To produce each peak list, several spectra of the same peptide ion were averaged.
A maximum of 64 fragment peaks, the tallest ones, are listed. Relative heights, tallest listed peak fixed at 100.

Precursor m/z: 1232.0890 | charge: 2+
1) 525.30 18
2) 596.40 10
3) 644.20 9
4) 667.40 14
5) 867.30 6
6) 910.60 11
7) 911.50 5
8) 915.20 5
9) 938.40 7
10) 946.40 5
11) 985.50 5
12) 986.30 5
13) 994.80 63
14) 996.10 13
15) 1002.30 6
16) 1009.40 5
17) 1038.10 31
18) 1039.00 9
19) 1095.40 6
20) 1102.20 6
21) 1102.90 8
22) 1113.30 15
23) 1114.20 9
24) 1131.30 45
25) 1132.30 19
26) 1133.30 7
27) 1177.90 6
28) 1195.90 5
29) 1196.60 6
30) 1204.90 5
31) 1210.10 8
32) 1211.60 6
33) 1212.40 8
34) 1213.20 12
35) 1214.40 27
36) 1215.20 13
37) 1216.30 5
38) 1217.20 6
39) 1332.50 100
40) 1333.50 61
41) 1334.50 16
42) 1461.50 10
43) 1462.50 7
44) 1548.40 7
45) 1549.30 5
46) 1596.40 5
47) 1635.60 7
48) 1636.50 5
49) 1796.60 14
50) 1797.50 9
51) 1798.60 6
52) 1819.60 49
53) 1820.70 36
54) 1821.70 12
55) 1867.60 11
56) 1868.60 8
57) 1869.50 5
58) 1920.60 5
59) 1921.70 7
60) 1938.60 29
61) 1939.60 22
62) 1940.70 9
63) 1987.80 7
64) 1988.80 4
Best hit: MQESPAPSSSEPPEAATVAAPSPPK
Confidence: 0.99
Alternatives: none close
PTMs: none; Chemical formula: C105H167N27O39S; Calculated mass: 2462.1635 Da; Explained intensity: 72%; Backbone bonds with an ion: 14 of 24; Protein match: Nuclear envelope pore membrane protein POM 121 (Pom121, P52591)
Peak annotations:
y5 525.30
y6 596.40
y9 867.30
y10 938.40
y11 1009.40
y14 1332.50
y15 1461.50
y17 1635.60
y19 1819.60
y19++ 910.60
y21 1987.80
y21++ 994.80
y22++ 1038.10
y23++ 1102.90
b6 644.20
b9 915.20
b10 1002.30
b11 1131.30
b16 1596.40
b18 1796.60
b19 1867.60
b20 1938.60
b11-H2O 1113.30
b20-H2O 1920.60
b20-NH3 1921.70
b11 M+1 1132.30
y14 M+1 1333.50
y15 M+1 1462.50
y17 M+1 1636.50
b18 M+1 1797.50
y19 M+1 1820.70
b19 M+1 1868.60
b20 M+1 1939.60
y21 M+1 1988.80

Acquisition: Sample source (organism): Rattus norvegicus. Dissociation method: CID. Expect fragment mass errors of up to 0.5 m/z.